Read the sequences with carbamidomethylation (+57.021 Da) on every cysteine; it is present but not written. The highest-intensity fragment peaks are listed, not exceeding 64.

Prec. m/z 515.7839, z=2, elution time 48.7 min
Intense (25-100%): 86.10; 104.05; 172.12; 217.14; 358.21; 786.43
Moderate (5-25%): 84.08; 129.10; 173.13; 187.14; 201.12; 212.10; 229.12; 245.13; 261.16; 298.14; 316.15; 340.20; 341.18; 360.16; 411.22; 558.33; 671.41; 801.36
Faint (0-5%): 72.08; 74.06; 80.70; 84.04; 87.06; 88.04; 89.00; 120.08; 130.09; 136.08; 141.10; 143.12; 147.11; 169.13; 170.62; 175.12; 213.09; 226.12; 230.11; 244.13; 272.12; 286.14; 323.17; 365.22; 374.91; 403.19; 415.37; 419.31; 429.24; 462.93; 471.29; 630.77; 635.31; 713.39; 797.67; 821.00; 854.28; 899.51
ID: MLDISIPNK [99%]
Molecular formula: C45H79N11O14S | Intensity explained: 83% | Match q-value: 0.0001 | Neutral mass: 1029.553 Da | Order taken from the database: none
Assigned peaks: y1 = 147.11, y2 = 261.16, y3 = 358.21, y4 = 471.29, y5 = 558.33, y6 = 671.41, y7 = 786.43, y8 = 899.51, b2 = 245.13, b3 = 360.16, y1-18 = 129.10, y1-17 = 130.09, y2-17 = 244.13, y3-18 = 340.20, y3-17 = 341.18, a2 = 217.14, internal-IS-28 = 173.13, internal-IS = 201.12, internal-PN = 212.10, internal-LD = 229.12, internal-DIS-18 = 298.14, internal-DIS = 316.15, internal-LDIS = 429.24, imm. K-17 = 84.08, imm. L/I = 86.10, imm. N = 87.06, imm. D = 88.04, imm. M = 104.05

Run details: Sample origin: Schistosoma mansoni. Sample details: material: esophageal fragment; time: adult, 45 days after mouse infection. Peptides were generated by digestion with trypsin.